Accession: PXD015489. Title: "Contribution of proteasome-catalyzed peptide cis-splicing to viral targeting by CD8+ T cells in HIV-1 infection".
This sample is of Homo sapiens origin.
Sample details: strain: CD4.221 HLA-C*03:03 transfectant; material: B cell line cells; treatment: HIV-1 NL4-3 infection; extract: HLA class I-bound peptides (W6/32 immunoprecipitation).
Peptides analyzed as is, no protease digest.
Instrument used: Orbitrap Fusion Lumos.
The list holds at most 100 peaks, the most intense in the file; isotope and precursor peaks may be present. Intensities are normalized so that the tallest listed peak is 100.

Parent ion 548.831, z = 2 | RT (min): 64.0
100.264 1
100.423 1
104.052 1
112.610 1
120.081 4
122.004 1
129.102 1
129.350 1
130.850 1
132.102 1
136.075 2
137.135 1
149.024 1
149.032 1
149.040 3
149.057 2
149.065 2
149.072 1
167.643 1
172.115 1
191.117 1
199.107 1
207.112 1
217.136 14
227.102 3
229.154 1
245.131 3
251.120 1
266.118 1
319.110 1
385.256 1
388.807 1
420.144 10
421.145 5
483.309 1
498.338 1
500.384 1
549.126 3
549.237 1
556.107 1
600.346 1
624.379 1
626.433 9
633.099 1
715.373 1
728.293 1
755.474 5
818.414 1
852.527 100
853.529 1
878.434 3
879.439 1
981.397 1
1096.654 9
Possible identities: {"MLPEKLRPL": 0.99}
Calculated mass: 1095.6474 Da; Protein's organism: Homo sapiens; Order not shown by the fragments: none
What each peak is:
104.052,immonium M
132.102,y1
199.107,int. PE-CO
217.136,a2
227.102,int. PE
229.154,y2
245.131,b2
385.256,y3
483.309,y8++
498.338,y4
624.379,int. PEKLR
626.433,y5
755.474,y6
852.527,y7
853.529,y7 13C
1096.654,precursor